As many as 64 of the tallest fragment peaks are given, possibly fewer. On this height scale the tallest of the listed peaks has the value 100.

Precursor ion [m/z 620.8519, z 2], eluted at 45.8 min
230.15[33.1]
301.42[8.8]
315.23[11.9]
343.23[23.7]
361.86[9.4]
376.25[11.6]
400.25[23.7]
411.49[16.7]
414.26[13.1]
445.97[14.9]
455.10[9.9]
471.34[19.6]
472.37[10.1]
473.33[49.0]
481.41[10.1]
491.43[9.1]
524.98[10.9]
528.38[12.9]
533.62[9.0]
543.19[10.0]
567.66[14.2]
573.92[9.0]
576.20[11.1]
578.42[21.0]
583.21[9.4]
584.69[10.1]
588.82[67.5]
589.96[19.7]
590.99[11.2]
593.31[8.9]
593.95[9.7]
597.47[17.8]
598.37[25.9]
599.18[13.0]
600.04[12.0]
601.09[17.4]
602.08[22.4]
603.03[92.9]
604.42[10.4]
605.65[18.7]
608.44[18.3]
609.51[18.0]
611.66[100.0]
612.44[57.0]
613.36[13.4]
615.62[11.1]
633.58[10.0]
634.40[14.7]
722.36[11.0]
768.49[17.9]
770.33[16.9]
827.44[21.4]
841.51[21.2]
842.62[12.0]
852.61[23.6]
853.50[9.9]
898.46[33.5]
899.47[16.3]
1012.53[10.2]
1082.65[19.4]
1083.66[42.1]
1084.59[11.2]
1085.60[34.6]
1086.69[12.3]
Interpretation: (+229.16)-LAGGHGVSASR (high)
Chemical formula: C49[13C]4H90N17[15N]O16 | Theoretical neutral mass: 1239.6887 Da | Cleavages seen: 6 of 10 | From protein: FH1/FH2 domain-containing protein 1 (FHOD1, Q9Y613) | Position in protein: 636-646 | Organism: Homo sapiens | Order not shown by the fragments: V7-R11
Annotation:
611.66  p-H2O^2+
898.46  y10
343.23  b1
827.44  y9
471.34  b3
770.33  y8
899.47  y10 13C
414.26  b2
528.38  b4
315.23  a1 or y3-H2O
576.20  y6
722.36  b6

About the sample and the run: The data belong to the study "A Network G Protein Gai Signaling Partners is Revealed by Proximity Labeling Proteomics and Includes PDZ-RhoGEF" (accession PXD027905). The sample under study is from Homo sapiens. Proteolysis: trypsin. Which instrument and fragmentation? Orbitrap Fusion and CID. Fragment tolerance: 0.5 m/z.